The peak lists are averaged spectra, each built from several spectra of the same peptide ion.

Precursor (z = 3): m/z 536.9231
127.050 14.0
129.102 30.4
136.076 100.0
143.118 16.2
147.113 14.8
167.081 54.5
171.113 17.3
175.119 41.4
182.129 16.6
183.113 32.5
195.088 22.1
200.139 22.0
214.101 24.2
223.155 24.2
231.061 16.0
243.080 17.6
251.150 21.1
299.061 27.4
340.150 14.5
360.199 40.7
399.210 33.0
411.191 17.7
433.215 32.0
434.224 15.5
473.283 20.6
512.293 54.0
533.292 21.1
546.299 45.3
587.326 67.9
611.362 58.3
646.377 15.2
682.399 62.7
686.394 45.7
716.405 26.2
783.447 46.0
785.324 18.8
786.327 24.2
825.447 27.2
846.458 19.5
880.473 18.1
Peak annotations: 175.12 [y1 +R] | 360.20 [y4 +GAG] | 473.28 [y5 +L] | 587.33 [y6 +N] | 686.39 [y7 +V] | 880.47 [y9 +GH] | 243.08 [b2 +Q(pyro)M]
Best match: Q(pyro)MGNSEVGHVNLGAGR, 0.99
PTMs: cyclisation to pyroglutamate on Q1 | Theoretical neutral mass: 1607.7474 Da | Backbone bonds with an ion: 7 of 15

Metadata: Sample origin: Escherichia coli. How were the ions fragmented? By HCD.